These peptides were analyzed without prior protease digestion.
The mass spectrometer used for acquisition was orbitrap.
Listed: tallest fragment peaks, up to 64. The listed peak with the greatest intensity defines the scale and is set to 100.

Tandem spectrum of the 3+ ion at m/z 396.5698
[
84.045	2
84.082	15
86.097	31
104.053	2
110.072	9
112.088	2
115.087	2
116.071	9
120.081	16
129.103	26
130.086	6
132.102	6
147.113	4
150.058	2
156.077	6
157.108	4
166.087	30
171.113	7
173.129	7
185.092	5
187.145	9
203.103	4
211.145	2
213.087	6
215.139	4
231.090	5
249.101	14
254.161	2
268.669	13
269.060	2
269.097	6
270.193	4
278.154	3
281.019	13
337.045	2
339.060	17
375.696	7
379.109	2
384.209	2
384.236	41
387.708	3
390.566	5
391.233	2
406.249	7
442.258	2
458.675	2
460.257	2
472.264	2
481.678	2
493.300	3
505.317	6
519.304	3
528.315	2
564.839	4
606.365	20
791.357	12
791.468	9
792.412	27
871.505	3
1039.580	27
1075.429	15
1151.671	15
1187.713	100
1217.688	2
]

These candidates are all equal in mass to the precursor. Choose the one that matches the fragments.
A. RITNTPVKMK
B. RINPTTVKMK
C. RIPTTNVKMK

Which one? B, RINPTTVKMK. Matched ions (b and y): 5 for A, 7 for B and 5 for C.

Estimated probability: 99%
Peak annotations: {"384.236": "b3", "86.097": "imm L/I", "129.103": "y1-H2O", "606.365": "y5", "84.082": "imm K-NH3", "406.249": "y3", "505.317": "y4", "130.086": "y1-NH3", "390.566": "prec-H2O^3+", "270.193": "b2", "147.113": "y1", "278.154": "y2", "104.053": "imm M", "112.088": "imm R-NH3", "460.257": "int(TVKM)"}